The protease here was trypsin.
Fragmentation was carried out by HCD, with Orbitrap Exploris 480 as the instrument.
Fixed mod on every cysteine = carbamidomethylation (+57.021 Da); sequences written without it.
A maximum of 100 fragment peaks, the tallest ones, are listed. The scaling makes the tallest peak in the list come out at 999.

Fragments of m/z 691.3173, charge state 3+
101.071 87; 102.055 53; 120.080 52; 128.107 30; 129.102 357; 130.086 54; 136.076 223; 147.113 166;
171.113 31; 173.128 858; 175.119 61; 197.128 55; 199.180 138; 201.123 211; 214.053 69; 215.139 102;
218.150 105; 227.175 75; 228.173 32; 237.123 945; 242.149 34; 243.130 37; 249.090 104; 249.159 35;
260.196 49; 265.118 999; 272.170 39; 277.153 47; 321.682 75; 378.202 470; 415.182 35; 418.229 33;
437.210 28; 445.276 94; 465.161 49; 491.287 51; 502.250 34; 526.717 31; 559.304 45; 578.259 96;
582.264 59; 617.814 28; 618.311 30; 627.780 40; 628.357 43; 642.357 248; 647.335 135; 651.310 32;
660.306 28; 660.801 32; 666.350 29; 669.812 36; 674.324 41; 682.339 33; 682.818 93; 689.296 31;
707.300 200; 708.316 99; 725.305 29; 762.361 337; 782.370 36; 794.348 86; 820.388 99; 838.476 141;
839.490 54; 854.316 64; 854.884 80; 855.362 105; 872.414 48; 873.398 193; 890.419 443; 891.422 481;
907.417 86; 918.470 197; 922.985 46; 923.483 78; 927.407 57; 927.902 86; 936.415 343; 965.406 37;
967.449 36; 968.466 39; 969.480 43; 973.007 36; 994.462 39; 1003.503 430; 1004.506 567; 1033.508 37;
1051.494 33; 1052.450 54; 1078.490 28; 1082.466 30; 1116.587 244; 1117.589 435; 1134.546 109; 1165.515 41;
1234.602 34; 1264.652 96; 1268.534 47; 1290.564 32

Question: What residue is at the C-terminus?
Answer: That is lysine (K).

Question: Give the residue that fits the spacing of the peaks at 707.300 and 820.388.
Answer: The distance between the peaks is 113.088, which fits the residue mass of leucine or isoleucine (L/I), 113.084.

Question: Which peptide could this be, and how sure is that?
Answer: SIYFRDPDGNSLECAEAK 99%

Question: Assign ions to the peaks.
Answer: {"102.055": "Imm-E", "120.080": "Imm-F", "129.102": "y1-H2O", "130.086": "y1-NH3", "136.076": "Imm-Y", "147.113": "y1", "173.128": "a2", "201.123": "b2", "218.150": "y2", "418.229": "y4", "578.259": "y5", "582.264": "YFRD internal", "674.324": "b12-H2O²⁺", "689.296": "y6-H2O", "707.300": "y6", "820.388": "y7", "854.884": "y15²⁺", "907.417": "y8", "927.407": "y16-H2O²⁺", "927.902": "b16²⁺", "936.415": "y16²⁺", "994.462": "b8", "1078.490": "y10", "1290.564": "y12"}
Probable co-eluting peptide: TYLLQDSDGQIK [z=2] - y2 260.196, b2 265.118, b3 378.202, y4 445.276, b4 491.287, y6 647.335, y7 762.361, y8 890.419, y9 1003.503, y10 1116.587, b11 1234.602